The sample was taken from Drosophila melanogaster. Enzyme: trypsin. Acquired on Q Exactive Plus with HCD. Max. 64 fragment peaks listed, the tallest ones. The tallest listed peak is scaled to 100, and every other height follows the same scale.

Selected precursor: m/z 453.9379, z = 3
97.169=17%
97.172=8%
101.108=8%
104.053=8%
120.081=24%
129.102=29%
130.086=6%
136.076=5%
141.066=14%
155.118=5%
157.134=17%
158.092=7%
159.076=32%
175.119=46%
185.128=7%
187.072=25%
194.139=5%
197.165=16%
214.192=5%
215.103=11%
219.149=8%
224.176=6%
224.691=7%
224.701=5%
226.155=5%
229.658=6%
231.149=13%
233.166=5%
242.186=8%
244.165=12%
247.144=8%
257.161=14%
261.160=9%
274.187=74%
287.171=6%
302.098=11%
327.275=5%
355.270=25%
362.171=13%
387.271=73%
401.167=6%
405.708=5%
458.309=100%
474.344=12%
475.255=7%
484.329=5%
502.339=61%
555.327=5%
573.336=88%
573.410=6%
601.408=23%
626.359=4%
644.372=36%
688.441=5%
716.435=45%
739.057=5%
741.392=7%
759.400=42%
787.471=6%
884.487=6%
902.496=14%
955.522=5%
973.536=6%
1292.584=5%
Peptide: KIIFVDADAIVR
Estimated confidence: very high
Elemental formula: C63H106N16O17 | Cleavages seen: 10 of 11 | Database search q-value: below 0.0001 | Source protein: UDP-glucose:glycoprotein glucosyltransferase (Uggt, Q09332) | Protein positions: 1337-1348 | Taxon: Drosophila melanogaster | Neutral mass: 1358.792 Da | Residues whose order the peaks leave open: K1-I2
Peak identities:
m/z 101.108: a(1)
m/z 120.081: imm F
m/z 157.134: internal AI-CO
m/z 158.092: y(1)-NH3
m/z 159.076: internal DA-CO
m/z 175.119: y(1)
m/z 185.128: internal AI
m/z 187.072: internal DA
m/z 194.139: y(3)++
m/z 214.192: a(2)
m/z 215.103: internal VD
m/z 219.149: internal FV-CO
m/z 224.176: b(2)-H2O
m/z 229.658: y(4)++
m/z 233.166: internal IF-CO
m/z 242.186: b(2)
m/z 247.144: internal FV
m/z 257.161: y(2)-NH3
m/z 261.160: internal IF
m/z 274.187: y(2)
m/z 287.171: y(5)++
m/z 302.098: internal DAD
m/z 327.275: a(3)
m/z 355.270: b(3)
m/z 362.171: internal FVD
m/z 387.271: y(3)
m/z 401.167: internal VDAD
m/z 458.309: y(4)
m/z 474.344: a(4)
m/z 475.255: internal IFVD
m/z 484.329: b(4)-H2O
m/z 502.339: b(4)
m/z 555.327: y(5)-H2O
m/z 573.336: y(5)
m/z 573.410: a(5)
m/z 601.408: b(5)
m/z 626.359: y(6)-H2O
m/z 644.372: y(6)
m/z 688.441: a(6)
m/z 716.435: b(6)
m/z 741.392: y(7)-H2O
m/z 759.400: y(7)
m/z 787.471: b(7)
m/z 884.487: b(8)-H2O
m/z 902.496: b(8)
m/z 955.522: b(9)-H2O
m/z 973.536: b(9)